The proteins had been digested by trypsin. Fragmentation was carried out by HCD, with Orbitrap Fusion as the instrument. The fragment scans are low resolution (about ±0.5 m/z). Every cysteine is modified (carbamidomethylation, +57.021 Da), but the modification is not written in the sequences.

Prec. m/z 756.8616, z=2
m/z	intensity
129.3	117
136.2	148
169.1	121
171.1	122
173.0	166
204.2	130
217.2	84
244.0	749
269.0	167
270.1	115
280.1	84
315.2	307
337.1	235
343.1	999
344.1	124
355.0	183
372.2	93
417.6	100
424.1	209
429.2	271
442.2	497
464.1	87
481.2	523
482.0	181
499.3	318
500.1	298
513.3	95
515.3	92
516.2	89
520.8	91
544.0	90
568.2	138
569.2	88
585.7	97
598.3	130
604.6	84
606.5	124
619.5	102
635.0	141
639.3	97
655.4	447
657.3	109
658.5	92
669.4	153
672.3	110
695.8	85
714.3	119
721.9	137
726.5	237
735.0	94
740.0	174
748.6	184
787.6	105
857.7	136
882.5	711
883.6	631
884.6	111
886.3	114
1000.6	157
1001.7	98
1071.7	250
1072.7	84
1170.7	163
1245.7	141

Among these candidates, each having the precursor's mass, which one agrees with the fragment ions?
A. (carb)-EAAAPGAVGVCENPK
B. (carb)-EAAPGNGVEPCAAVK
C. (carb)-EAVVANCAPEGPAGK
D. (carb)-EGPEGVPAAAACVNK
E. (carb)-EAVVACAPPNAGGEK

Choose C, (carb)-EAVVANCAPEGPAGK.

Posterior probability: 0.90
Matched peaks:
* 173.0 = b1+
* 204.2 = y2+
* 244.0 = b2+
* 315.2 = a3+
* 343.1 = b3+
* 372.2 = y4+
* 429.2 = y5+
* 442.2 = b4+
* 513.3 = b5+
* 655.4 = y7+
* 726.5 = y8+
* 787.6 = b7+
* 886.3 = y9+
* 1000.6 = y10+
* 1001.7 = y10+ M+1
* 1071.7 = y11+
* 1072.7 = y11+ M+1
* 1170.7 = y12+